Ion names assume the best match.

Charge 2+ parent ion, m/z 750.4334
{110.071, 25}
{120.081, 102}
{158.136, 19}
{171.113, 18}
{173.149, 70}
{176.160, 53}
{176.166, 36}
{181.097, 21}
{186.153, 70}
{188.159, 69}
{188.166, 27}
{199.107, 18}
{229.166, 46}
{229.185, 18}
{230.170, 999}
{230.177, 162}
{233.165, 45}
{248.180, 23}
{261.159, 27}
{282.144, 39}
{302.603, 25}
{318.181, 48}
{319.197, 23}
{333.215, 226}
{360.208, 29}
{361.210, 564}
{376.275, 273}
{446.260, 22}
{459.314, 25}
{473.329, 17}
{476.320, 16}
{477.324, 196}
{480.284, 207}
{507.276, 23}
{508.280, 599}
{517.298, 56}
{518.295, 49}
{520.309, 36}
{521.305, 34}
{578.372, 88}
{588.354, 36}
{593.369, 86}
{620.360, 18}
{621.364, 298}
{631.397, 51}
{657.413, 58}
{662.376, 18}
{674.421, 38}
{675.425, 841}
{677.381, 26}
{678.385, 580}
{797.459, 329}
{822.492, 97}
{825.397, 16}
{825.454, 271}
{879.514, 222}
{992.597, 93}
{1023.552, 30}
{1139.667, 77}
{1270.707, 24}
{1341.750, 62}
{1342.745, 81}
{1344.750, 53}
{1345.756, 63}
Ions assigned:
ion	m/z
F immonium	120.081
int LG	171.113
int PT-H2O	181.097
int PT	199.107
intact tag	230.170
int FL-CO	233.165
int FL	261.159
int FLG	318.181
a1	333.215
b1	361.210
y1	376.275
y2-H2O	459.314
y2	477.324
a2	480.284
b2	508.280
y3	578.372
a3	593.369
b3	621.364
y4-H2O	657.413
y4	675.425
b4	678.385
a5	797.459
y5	822.492
b5	825.454
y6	879.514
y7	992.597
b7	1023.552
y8	1139.667
Proposed peptide: [TMT6plex]-MFLGFPTTK[TMT6plex]
Chance of being right: 99%
PTMs: a TMT 6/10/11-plex tag on the N-terminus and a TMT 6/10/11-plex tag on K9; Molecular formula: C66[13C]8H116N12[15N]2O16S; Calculated mass: 1498.8624 Da; Mass error: -6.7 ppm; Matched intensity: 81%; Backbone bonds with an ion: 8 of 8; Order not shown by the fragments: none

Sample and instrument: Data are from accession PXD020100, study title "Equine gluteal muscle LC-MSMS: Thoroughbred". The sample material stems from Equus caballus. The sample: strain: Thoroughbred; material: gluteus medius muscle; mixed groups: 5 RER-susceptible and 5 control horses in one TMT11 multiplex. Protein cleavage by trypsin. Mass spectrometer: Q Exactive HF.